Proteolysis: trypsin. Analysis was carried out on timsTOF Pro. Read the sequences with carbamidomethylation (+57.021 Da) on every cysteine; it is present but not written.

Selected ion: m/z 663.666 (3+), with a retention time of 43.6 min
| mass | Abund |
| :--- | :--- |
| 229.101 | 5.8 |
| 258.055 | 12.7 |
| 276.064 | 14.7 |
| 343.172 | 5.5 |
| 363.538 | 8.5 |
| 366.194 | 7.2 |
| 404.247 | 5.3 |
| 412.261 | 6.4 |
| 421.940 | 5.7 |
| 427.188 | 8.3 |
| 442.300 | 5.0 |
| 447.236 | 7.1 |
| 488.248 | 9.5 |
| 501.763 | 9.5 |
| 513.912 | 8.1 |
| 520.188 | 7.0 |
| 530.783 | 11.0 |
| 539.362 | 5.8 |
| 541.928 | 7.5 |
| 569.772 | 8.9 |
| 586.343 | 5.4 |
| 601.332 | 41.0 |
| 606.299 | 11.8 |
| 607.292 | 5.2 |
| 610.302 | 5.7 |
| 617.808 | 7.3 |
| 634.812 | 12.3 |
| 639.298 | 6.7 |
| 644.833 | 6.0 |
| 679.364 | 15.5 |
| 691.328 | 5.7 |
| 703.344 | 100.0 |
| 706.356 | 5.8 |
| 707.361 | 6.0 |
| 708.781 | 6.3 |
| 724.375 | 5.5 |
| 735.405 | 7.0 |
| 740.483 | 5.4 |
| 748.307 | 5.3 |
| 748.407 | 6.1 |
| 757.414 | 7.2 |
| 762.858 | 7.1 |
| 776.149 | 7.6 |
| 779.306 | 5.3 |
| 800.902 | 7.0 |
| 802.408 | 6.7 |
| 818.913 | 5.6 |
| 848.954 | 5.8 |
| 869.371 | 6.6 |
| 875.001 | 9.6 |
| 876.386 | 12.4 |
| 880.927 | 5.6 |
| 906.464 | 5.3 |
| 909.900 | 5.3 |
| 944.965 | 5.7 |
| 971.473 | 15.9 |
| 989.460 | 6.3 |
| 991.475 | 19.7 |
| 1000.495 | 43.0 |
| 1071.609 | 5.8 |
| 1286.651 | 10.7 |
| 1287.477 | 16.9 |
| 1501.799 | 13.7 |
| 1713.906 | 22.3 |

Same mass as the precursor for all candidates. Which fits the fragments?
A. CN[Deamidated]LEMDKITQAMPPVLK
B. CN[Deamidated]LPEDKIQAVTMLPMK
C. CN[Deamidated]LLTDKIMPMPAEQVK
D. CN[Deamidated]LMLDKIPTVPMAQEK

Answer: D

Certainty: 0.98
Ion assignments:
- 703.344: y(6)
- 1000.495: y(9)
- 1713.906: y(15)
- 971.473: b(8)-H2O
- 276.064: b(2)
- 258.055: b(2)-H2O
- 876.386: b(7)
- 634.812: b(11)-H2O(2+)
- 606.299: y(5)
- 1286.651: b(11)
- 520.188: b(4)
- 735.405: y(13)(2+)
- 802.408: y(7)
- 989.460: b(8)
- 229.101: PM internal
- 848.954: y(15)-NH3(2+)
- 343.172: y(6)-H2O(2+)
- 748.307: b(6)
- 906.464: y(16)-NH3(2+)